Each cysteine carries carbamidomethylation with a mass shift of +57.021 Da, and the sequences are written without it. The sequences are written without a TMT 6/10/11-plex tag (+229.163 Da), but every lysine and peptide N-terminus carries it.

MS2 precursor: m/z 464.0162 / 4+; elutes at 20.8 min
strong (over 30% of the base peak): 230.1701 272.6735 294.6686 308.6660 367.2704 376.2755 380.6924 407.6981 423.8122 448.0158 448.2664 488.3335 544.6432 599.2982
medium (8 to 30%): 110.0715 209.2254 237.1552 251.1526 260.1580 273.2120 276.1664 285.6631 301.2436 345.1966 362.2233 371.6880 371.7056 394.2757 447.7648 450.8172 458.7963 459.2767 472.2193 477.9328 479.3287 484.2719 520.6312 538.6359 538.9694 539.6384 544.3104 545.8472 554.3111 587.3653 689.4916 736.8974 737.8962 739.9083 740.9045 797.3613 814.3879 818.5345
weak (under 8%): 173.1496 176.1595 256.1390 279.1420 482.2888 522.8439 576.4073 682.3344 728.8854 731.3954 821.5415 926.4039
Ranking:
  DRDM[+15.9949]DELKK	99%
PTMs: oxidation on M4
Bonds covered: 8 of 8
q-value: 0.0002
Species: Homo sapiens
Precursor neutral mass: 1852.036 Da
Order not shown by the fragments: none
Annotated peaks: 230.1701 = whole tag; 251.1526 = b2(2+); 308.6660 = b3(2+); 345.1966 = b1; 367.2704 = y2(2+); 376.2755 = y1; 423.8122 = y3(2+); 448.0158 = precursor-64(4+); 448.2664 = precursor-64(4+) 13C; 479.3287 = y4-18(2+); 484.2719 = b2-17; 488.3335 = y4(2+); 545.8472 = y5(2+); 599.2982 = b3-17; 814.3879 = b5-64

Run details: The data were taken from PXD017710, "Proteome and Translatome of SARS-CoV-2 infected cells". Taxon: Homo sapiens. Sample conditions: run type: fraction series; material: cells; fraction: 3. Digested with trypsin. MS instrument: Q Exactive HF | fragmentation: HCD.